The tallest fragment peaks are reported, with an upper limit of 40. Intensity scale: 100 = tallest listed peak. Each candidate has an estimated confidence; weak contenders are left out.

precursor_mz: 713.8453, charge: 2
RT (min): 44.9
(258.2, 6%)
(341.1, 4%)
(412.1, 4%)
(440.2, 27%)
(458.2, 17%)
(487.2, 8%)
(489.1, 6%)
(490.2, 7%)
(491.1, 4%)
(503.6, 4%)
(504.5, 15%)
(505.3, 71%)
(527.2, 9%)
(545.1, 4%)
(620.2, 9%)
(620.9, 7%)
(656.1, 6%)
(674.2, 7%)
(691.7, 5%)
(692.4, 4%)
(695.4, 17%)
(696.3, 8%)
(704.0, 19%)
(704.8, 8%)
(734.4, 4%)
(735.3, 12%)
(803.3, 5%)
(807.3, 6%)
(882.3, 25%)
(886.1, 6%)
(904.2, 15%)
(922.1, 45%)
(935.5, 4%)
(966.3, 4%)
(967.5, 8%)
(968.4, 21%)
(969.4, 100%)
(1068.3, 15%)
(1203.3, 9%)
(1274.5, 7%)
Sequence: GEATVSFDDPPSAK[Label:13C(6)]
Confidence: very high
PTMs: a heavy SILAC label on K14 | Molecular formula: C55[13C]6H93N15O24 | Monoisotopic mass: 1425.6719 Da | Share of listed intensity explained: 63% | Bonds covered: 9 of 13 | Precursor neutral mass: 1425.676 Da
Marked peaks: y5 = 505.3, y6 = 620.2, y7 = 735.3, y8 = 882.3, y9 = 969.4, y10 = 1068.3, y12 2+ = 620.9, b3 = 258.2, b5 = 458.2, b6 = 545.1, b7 = 692.4, b8 = 807.3, b13 = 1274.5, y5-H2O = 487.2, b4-H2O = 341.1, b5-H2O = 440.2, b6-H2O = 527.2, b7-H2O = 674.2, b9-H2O = 904.2

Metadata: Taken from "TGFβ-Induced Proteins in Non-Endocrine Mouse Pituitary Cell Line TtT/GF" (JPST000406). The sample analysed here came from Mus musculus. The study asks which proteins are induced by TGFβ in the mouse pituitary cell line TtT/GF, which has folliculostellate and pericyte-like properties. SILAC was used: vehicle-treated cells in light medium were mixed with heavy-labelled cells treated with TGFβ or with the TGFβ receptor I inhibitor SB431542, in three experiments, with fractionated samples measured twice. Experimental condition: strain: TtT/GF; material: cultured cells; silac mix: vehicle (light) and SB431542 TGFβ receptor I inhibitor (heavy); fraction: fraction 1. The digest was prepared with trypsin. The peptides were measured on LTQ Orbitrap. The fragment scans are low resolution (about ±0.5 m/z).